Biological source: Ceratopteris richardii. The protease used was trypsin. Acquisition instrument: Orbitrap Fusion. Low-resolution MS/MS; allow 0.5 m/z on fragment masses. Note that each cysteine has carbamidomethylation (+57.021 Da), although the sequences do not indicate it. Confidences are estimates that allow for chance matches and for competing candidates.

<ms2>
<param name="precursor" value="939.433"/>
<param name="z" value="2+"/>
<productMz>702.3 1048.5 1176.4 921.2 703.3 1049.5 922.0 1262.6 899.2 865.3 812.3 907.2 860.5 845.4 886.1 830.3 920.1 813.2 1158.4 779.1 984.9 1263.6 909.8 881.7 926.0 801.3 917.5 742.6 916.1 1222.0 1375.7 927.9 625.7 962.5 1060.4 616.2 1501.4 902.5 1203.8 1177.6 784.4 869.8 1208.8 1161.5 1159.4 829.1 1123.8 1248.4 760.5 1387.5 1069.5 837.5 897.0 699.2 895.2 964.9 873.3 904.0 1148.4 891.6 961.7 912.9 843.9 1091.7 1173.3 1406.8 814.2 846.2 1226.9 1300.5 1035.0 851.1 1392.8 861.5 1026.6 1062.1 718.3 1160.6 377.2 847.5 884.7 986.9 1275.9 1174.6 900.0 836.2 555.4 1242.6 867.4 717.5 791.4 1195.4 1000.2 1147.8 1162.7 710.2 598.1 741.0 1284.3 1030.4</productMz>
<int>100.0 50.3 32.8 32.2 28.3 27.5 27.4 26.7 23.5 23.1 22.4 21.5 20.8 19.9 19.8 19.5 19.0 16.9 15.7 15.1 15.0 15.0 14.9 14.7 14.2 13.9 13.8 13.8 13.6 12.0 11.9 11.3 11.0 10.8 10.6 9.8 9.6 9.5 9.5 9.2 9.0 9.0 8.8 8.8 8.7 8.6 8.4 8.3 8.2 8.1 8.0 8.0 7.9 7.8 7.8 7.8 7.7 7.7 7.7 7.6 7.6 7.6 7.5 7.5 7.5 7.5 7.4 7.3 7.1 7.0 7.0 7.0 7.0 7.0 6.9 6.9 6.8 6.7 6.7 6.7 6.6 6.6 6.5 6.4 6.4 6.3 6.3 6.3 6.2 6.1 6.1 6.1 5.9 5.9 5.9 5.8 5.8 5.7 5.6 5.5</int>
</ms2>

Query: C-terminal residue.
Arginine (R).

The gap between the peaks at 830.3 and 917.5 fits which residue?
The distance between the peaks is 87.2, which fits the residue mass of serine (S), 87.0.

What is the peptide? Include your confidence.
- DSNADITISCVPIDDSR (prob. 0.99)

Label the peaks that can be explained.
377.2 is y3, 598.1 is b6-H2O, 616.2 is b6, 699.2 is b7-H2O, 702.3 is y6, 703.3 is y6 iso1, 784.4 is y7-NH3, 801.3 is y7, 812.3 is b8-H2O, 830.3 is b8, 917.5 is b9, 1030.4 is y9-H2O, 1048.5 is y9, 1049.5 is y9 iso1, 1060.4 is b10-NH3, 1158.4 is b11-H2O, 1161.5 is y10, 1162.7 is y10 iso1, 1176.4 is b11, 1177.6 is b11 iso1, 1262.6 is y11, 1263.6 is y11 iso1, 1375.7 is y12

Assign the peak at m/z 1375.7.
The identity of the m/z 1375.7 peak is y12: the last 12 residues (ITISCVPIDDSR), charge 1+.

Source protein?
Glucose-1-phosphate adenylyltransferase (KP509_10G070100, A0A8T2U2Y2), residues 235 to 251.